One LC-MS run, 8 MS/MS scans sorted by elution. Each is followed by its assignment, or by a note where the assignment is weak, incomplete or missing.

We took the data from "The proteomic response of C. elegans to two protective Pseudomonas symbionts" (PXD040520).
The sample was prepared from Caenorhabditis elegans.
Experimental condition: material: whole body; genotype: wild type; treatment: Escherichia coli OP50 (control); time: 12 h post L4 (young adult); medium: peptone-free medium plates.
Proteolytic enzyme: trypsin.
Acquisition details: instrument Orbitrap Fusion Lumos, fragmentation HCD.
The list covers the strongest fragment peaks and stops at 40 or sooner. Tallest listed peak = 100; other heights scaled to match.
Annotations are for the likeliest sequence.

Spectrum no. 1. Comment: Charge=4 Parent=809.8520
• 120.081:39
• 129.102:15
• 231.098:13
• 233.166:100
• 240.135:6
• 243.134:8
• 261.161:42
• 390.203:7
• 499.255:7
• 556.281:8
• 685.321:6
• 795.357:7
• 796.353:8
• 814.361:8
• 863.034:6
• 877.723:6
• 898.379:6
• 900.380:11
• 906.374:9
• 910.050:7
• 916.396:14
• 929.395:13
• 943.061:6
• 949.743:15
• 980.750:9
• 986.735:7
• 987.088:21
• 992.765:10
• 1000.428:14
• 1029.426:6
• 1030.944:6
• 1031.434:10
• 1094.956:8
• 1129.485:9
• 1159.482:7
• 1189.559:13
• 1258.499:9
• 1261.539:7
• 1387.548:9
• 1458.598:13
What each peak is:
mz,ion
499.255,y4+
556.281,y5+
685.321,y6+
814.361,y7+
929.395,y8+
1000.428,y9+
1129.485,y10+
1258.499,y11+
1387.548,y12+
1458.598,y13+
1030.944,y18++
1094.956,y20++
877.723,y25+++
949.743,y27+++
261.161,b2+
390.203,b3+
992.765,b28+++
243.134,y2-H2O+
796.353,y7-H2O+
233.166,a2+
231.098,internal ET
120.081,immonium F
Top hit: FLETN[+0.9840]GKEGAGASEEEKAEEEADEEGHTEL
Certainty: 0.90
Chemical formula: C133H202N34O60 | Precursor error: -0.4 ppm | Organism: Caenorhabditis elegans

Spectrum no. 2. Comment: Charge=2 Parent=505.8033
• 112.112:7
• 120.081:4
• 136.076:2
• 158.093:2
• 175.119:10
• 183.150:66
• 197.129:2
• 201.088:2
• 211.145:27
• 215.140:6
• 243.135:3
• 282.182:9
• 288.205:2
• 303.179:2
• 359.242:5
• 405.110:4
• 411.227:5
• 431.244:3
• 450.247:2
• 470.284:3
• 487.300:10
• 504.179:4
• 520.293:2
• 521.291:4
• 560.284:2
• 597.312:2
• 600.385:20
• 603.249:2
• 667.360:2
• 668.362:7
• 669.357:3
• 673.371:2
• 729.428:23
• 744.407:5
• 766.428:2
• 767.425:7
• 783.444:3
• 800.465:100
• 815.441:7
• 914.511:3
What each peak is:
mz,ion
175.119,y1+
288.205,y2+
359.242,y3+
487.300,y4+
600.385,y5+
729.428,y6+
800.465,y7+
211.145,b2+
282.182,b3+
411.227,b4+
158.093,y1-NH3+
783.444,y7-NH3+
183.150,a2+
201.088,internal AE
215.140,internal EL-CO
243.135,internal EL
Top hit: [+26.0157]-ALAELQALR
Certainty: 0.70
Other contenders: another sequence or form - 0.30

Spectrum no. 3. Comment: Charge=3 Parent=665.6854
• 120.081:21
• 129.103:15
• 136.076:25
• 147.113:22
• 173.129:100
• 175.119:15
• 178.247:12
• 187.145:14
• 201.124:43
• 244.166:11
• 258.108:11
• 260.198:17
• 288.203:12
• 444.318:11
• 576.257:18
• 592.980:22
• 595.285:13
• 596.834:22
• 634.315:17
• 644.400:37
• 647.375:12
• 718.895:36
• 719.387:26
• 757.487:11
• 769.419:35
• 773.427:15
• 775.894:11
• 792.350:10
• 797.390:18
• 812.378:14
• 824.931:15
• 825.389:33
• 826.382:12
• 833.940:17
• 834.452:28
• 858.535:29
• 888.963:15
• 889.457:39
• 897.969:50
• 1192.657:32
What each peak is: no ion series assigned
Top hit: no reliable match

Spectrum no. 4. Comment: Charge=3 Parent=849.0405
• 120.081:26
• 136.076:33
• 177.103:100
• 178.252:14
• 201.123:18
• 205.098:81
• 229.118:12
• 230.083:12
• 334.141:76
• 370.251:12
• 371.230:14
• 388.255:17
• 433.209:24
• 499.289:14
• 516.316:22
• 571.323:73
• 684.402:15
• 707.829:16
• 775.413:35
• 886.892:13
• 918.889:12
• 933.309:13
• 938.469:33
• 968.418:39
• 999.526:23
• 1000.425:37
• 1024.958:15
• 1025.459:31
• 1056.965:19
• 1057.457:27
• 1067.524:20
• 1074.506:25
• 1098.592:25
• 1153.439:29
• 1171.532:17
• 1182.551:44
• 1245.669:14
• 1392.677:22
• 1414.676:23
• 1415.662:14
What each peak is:
mz,ion
388.255,y3+
516.316,y4+
775.413,y6+
938.469,y7+
1067.524,y8+
1182.551,y9+
1392.677,y11+
918.889,y14++
1000.425,y15++
1056.965,y16++
205.098,b2+
334.141,b3+
433.209,b4+
1153.439,b9+
371.230,y3-NH3+
499.289,y4-NH3+
886.892,y14-CH4SO++
968.418,y15-CH4SO++
1024.958,y16-CH4SO++
177.103,a2+
201.123,internal EV-CO
229.118,internal EV
120.081,immonium F
136.076,immonium Y
1025.459,y16-CH4SO++ isotope
1057.457,y16++ isotope
Top hit: GFEVLYM[+15.9949]C[+57.0215]DPIDEYC[+57.0215]VQQLK, carrying a sodium ion in place of a proton (+21.982 Da) at an undetermined site
Certainty: 0.90
Organism: Caenorhabditis elegans

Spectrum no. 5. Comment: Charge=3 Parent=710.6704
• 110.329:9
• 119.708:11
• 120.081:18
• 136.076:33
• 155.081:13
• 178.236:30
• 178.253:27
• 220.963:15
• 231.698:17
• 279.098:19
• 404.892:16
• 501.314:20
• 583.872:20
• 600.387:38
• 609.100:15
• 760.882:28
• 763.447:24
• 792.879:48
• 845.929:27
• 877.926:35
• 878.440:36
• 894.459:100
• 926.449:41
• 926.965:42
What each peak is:
mz,ion
501.314,y4+
600.387,y5+
763.447,y6+
792.879,y13++
877.926,y15++
926.449,y16++
279.098,b2+
760.882,y13-CH4SO++
845.929,y15-CH4SO++
894.459,y16-CH4SO++
155.081,internal PG
120.081,immonium F
136.076,immonium Y
Top hit: YDPGIGIYGM[+15.9949]DFYVVLNR and a sodium ion in place of a proton (+21.982 Da), position not fixed by the fragments
Certainty: 0.35
Other contenders: YDP[+15.9949]GIGIYGMDFYVVLNR and a sodium ion in place of a proton (+21.982 Da), position not fixed by the fragments - 0.05; another sequence or form - 0.60
The doubt is over which residue is modified.

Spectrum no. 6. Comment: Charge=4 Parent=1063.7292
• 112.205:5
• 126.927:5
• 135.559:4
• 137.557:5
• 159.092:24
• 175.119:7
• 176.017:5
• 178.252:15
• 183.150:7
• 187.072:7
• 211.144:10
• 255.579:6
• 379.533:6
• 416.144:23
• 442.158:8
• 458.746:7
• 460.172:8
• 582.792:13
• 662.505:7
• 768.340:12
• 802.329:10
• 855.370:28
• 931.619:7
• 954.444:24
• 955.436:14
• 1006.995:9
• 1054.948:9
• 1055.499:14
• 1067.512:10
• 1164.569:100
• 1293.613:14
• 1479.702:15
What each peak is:
mz,ion
175.119,y1+
768.340,y5+
855.370,y6+
954.444,y7+
1067.512,y8+
1164.569,y9+
582.792,y9++
1293.613,y10+
1479.702,y11+
187.072,b2+
416.144,b4+
802.329,b8+
183.150,internal PL-CO
211.144,internal PL
159.092,immonium W
Top hit: DANDITN[+0.9840]GGEITLC[+57.0215]DTDPNHYVGNIAWEPLVSEDYWR isolated at M+1
Certainty: 0.75
Other contenders: DANDITNGGEITLC[+57.0215]DTDPNHYVGN[+0.9840]IAWEPLVSEDYWR isolated at M+1 - 0.05; DANDITNGGEITLC[+57.0215]DTDPN[+0.9840]HYVGNIAWEPLVSEDYWR isolated at M+1 - 0.05
Organism: Caenorhabditis elegans

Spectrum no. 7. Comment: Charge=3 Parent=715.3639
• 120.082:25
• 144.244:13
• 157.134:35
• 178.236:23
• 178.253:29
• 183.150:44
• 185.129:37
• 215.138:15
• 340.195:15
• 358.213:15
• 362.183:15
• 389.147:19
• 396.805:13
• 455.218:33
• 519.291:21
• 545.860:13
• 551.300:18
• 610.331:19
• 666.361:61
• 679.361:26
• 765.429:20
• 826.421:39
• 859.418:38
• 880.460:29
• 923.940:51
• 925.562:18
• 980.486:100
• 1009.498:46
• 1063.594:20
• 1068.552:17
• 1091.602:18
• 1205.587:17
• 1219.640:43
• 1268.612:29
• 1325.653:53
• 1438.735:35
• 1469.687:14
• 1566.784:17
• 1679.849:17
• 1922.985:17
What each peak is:
mz,ion
551.300,y4+
679.361,y5+
826.421,y6+
1068.552,y8+
1325.653,y11+
1438.735,y12+
1566.784,y13+
923.940,y15++
980.486,y16++
185.129,b2+
1205.587,b11+
157.134,a2+
120.082,immonium F
Top hit: ALLELQLGAEELFQTFQR plus a potassium ion in place of a proton (+37.956 Da), site not determined
Certainty: 0.90
Organism: Caenorhabditis elegans

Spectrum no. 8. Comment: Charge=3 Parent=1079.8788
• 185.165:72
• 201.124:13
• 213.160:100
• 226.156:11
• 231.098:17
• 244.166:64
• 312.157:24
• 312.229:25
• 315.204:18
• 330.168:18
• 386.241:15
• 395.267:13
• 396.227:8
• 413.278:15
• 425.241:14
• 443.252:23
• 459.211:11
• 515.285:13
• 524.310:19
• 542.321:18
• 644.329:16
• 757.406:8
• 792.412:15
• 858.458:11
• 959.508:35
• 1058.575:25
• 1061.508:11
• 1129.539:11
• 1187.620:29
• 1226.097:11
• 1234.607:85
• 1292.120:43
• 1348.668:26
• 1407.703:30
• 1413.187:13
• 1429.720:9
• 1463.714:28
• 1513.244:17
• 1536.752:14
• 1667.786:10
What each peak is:
mz,ion
244.166,y2+
315.204,y3+
386.241,y4+
515.285,y5+
644.329,y6+
757.406,y7+
858.458,y8+
959.508,y9+
1058.575,y10+
1407.703,y13+
1536.752,y14+
1667.786,y15+
1292.120,y24++
1348.668,y25++
1413.187,y26++
1463.714,y27++
1513.244,y28++
213.160,b2+
312.229,b3+
413.278,b4+
542.321,b5+
792.412,b7+
226.156,y2-H2O+
395.267,b4-H2O+
524.310,b5-H2O+
185.165,a2+
201.124,internal VT
231.098,internal TE
312.157,internal VTE-H2O
330.168,internal VTE
396.227,internal PINA
443.252,internal IVTE
Top hit: VIVTEIDPINALQAAMEGYEVTTLEEAAPK with a sodium ion in place of a proton (+21.982 Da); the site is not settled
Certainty: 0.90
Organism: Caenorhabditis elegans